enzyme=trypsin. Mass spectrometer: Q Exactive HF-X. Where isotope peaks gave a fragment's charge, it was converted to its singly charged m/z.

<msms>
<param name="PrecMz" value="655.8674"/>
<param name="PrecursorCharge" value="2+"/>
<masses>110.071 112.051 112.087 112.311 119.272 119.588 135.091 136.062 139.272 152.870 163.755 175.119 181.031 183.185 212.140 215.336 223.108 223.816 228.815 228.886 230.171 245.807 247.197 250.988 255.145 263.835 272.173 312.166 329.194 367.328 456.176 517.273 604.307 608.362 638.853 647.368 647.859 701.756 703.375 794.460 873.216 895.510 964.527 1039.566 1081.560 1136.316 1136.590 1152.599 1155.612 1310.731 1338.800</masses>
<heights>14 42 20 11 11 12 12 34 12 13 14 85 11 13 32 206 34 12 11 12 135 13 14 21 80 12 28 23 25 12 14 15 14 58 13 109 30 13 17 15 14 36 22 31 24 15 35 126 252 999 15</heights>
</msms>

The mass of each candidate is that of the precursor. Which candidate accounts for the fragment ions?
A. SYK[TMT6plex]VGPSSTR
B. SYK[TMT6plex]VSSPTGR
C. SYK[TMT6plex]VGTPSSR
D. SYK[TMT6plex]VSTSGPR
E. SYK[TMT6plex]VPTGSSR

Answer: D

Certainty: high, 99%
Fragment matches: [(1310.731, "parent"), (230.171, "whole tag"), (175.119, "y1"), (255.145, "y2-NH3"), (608.362, "b3"), (895.510, "b6"), (223.108, "a2"), (1039.566, "b8"), (272.173, "y2"), (329.194, "y3"), (312.166, "y3-NH3"), (964.527, "b7-H2O"), (112.087, "immonium R-NH3"), (703.375, "y7"), (794.460, "b5"), (517.273, "y5"), (604.307, "y6")]